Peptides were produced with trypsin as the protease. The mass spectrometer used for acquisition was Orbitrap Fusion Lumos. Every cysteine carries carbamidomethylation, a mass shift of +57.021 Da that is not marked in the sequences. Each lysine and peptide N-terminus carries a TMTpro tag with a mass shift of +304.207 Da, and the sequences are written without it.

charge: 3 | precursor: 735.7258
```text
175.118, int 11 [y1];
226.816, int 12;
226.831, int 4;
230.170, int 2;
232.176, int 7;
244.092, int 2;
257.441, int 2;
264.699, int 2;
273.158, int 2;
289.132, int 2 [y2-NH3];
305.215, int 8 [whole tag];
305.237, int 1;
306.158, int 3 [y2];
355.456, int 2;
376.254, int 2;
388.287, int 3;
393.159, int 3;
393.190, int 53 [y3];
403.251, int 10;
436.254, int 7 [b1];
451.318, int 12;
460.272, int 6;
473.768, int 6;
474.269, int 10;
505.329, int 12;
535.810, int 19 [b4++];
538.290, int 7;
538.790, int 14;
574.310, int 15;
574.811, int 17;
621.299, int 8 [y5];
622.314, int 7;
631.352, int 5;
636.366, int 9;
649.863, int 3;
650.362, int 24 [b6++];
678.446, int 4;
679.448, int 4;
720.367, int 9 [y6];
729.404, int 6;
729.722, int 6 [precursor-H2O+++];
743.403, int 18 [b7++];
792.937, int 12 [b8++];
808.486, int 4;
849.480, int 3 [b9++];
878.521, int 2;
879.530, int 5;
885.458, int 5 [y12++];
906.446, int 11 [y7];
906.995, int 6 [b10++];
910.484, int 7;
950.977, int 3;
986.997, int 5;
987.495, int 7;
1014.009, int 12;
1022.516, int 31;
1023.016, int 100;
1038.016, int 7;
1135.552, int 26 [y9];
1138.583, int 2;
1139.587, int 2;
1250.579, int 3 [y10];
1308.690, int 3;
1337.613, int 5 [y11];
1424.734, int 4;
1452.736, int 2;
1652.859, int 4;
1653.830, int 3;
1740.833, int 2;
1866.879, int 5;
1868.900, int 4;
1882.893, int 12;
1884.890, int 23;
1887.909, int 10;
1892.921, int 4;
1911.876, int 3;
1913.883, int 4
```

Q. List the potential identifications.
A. MKSDTQWVIDSMR
Confidence in the match: very high, 99%

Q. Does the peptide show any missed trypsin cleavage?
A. The number of missed sites is 1: after K2.

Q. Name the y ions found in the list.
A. y1, y2, y3, y5, y6, y7, y9, y10, y11 and y12.